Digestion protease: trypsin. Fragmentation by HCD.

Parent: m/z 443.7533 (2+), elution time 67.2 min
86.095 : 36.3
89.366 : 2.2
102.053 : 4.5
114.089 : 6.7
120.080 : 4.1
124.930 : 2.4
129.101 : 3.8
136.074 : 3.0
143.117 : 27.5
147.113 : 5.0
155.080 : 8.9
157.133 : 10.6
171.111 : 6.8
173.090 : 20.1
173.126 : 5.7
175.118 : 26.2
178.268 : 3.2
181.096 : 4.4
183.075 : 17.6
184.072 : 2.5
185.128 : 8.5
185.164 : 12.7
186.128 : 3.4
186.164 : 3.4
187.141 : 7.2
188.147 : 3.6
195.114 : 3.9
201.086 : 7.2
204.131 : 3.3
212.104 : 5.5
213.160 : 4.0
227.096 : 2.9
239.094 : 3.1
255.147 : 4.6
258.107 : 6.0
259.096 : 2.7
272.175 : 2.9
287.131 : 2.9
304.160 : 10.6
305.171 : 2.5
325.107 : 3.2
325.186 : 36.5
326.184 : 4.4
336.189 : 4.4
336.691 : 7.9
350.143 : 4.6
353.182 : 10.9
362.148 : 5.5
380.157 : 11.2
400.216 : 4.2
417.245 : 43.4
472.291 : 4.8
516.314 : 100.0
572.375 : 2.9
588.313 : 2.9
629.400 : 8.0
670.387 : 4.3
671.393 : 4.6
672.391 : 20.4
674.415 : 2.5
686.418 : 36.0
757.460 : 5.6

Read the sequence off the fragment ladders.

The neutral mass is 885.492 Da for the 2+ precursor at m/z 443.7533.

y series, C-terminal end first, starting from the mass of water plus a proton (19.018):
y1 175.118: +156.100 = R
y2 304.160: +129.042 = E
y3 417.245: +113.085 = L/I
y4 516.314: +99.069 = V
y5 629.400: +113.086 = L/I
y6 686.418: +57.018 = G
y7 757.460: +71.042 = A
MH+ - last y ion: 129.04 = E

Take a proton (1.007) as the start and read the b series from the N-terminus:
b2 201.086: +200.079 = a gap consistent with A + E, or C + P
b3 258.107: +57.021 = G

Matched peptide: EAGIVLER. Calculated mass: 885.492 Da. The mass differences alone cannot distinguish L from I.

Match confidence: confident
Peak annotations:
ion	m/z
y4	516.314
y3	417.245
L/I immonium	86.095
y6	686.418
int. GI-CO	143.117
y1	175.118
a2	173.090
b2-H2O	183.075
int. IV-CO	185.164
b4-H2O	353.182
y2	304.160
y5	629.400
b2	201.086
int. GI	171.111
b3	258.107
y7	757.460
a1	102.053
y3-NH3	400.216
int. IV	213.160
y2-NH3	287.131